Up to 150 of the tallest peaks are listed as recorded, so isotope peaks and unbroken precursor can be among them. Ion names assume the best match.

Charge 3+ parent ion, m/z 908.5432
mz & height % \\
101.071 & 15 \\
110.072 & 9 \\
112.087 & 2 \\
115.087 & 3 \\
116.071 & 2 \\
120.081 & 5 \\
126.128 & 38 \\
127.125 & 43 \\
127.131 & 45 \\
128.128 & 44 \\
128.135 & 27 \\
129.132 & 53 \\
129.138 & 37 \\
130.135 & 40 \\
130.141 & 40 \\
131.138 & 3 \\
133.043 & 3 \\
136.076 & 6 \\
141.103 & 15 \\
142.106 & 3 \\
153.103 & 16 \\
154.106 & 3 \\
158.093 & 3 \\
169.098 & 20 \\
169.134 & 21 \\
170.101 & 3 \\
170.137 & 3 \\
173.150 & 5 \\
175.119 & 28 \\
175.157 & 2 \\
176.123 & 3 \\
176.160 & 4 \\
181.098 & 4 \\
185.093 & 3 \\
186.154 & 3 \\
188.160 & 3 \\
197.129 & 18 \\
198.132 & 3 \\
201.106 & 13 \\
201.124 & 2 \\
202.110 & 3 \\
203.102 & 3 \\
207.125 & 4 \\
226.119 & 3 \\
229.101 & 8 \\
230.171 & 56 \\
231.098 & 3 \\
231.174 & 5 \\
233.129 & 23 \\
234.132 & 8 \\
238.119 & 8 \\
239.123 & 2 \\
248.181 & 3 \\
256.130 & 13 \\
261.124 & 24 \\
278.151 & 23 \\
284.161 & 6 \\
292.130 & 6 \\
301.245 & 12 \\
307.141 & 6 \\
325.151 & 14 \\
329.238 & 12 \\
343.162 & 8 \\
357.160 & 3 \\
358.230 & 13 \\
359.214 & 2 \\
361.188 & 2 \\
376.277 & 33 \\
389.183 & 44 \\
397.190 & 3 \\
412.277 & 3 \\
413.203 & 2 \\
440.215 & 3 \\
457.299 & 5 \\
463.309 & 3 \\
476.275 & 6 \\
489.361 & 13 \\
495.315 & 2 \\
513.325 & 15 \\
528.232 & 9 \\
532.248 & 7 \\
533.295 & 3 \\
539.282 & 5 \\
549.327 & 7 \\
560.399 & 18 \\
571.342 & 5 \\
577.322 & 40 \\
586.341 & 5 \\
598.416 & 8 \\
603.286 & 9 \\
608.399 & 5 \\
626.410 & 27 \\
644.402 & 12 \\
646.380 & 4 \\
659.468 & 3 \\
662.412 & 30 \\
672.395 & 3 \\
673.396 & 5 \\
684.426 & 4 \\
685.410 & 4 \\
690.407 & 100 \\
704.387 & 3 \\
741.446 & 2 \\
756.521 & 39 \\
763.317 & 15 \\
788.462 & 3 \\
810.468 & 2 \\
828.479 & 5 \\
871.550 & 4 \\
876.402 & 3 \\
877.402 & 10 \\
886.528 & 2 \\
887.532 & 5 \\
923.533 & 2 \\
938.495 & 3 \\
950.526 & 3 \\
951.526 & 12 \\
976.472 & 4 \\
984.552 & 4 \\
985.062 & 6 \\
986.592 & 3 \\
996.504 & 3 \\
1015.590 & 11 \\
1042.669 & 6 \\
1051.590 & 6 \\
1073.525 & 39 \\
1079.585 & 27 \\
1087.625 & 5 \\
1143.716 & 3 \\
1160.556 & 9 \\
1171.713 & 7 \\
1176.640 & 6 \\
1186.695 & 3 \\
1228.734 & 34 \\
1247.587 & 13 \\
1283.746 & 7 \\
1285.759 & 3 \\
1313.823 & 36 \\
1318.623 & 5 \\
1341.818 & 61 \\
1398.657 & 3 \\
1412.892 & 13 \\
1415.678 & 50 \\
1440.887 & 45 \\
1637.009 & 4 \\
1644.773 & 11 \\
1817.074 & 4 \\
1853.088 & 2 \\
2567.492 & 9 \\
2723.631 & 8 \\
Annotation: y1 = 376.277; y2 = 489.361; y3 = 560.399; y4 = 659.468; y5 = 756.521; y6 = 871.550; y8 = 1087.625; y9 = 1186.695; y10 = 1283.746; b1 = 358.230; b2 = 457.299; b3 = 586.341; b4 = 685.410; b5 = 1042.669; b6 = 1171.713; b7 = 1228.734; b8 = 1341.818; b9 = 1440.887; b11 = 1637.009; b13 = 1853.088; b14++ = 984.552; b5-NH3++ = 513.325; b8-H2O++ = 662.412; a6 = 1143.716; a8 = 1313.823; a9 = 1412.892; parent = 2723.631; internal PVS = 284.161; internal PVSE = 413.203; internal PVSED = 528.232; Imm-Q = 101.071; tag ion = 230.171; reporter ion = 126.128; reporter ion = 127.125; reporter ion = 127.131; reporter ion = 128.128; reporter ion = 128.135; reporter ion = 129.132; reporter ion = 129.138; reporter ion = 130.135; reporter ion = 130.141; reporter ion = 131.138; tag ion isotope = 231.174; b14++ isotope = 985.062
Suggested sequence: [+229.1629]-QVEVK[+229.1629]EGLVPVSEDPVAIK[+229.1629] [confident]
Mods: a TMT 6/10/11-plex tag on the N-terminus, a TMT 6/10/11-plex tag on K5 and a TMT 6/10/11-plex tag on K19; Molecular formula: C115[13C]12H214N25[15N]3O36; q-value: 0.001; Protein's organism: Homo sapiens; Order not fixed by the main ion series: S12-E13

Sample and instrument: The biological material was derived from Homo sapiens. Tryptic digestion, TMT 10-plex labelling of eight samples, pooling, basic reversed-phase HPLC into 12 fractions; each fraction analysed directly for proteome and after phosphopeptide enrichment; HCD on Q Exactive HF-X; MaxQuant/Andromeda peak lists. Sample conditions: strain: iPSC line with NKX2-1 GFP and SFTPC tdTomato reporters; material: iPSC-derived alveolar epithelial type 2 cells; genotype: doxycycline-inducible KRAS G12D in AAVS1; extract: whole proteome; tmt mix: doxycycline vs vehicle. Peptides were produced with trypsin as the protease. Instrument for these spectra: Q Exactive HF-X. The peak lists were processed by MaxQuant, which moves fragments of known charge to their 1+ m/z.